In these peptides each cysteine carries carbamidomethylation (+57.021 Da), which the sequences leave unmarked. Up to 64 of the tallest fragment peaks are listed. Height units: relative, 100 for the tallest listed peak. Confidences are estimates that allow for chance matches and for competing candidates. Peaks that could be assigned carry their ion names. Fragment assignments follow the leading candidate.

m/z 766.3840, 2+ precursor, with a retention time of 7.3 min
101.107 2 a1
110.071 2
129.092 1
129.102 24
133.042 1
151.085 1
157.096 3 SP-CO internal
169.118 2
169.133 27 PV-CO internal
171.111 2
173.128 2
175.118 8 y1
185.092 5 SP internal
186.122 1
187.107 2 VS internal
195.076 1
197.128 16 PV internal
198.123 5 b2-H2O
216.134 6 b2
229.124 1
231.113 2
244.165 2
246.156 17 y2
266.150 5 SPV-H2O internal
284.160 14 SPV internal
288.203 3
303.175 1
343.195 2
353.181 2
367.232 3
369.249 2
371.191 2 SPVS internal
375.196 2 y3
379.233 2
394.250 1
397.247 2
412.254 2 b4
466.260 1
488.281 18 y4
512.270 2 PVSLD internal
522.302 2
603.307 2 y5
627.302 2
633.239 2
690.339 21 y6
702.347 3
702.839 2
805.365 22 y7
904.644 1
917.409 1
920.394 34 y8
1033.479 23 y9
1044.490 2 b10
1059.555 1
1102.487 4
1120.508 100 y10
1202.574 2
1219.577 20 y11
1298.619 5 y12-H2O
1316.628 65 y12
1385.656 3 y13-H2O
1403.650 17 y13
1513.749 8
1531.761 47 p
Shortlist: {"KSPVSLDDSDIEAR": 0.99}
Formula: C63H106N18O26 | Theoretical neutral mass: 1530.7526 Da | Precursor mass error: +0.6 ppm | Matched intensity: 85% | Bonds covered: 13 of 13

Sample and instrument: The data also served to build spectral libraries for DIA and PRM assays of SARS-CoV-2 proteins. Proteins were cut into peptides with trypsin. Data acquired on Orbitrap Fusion Lumos.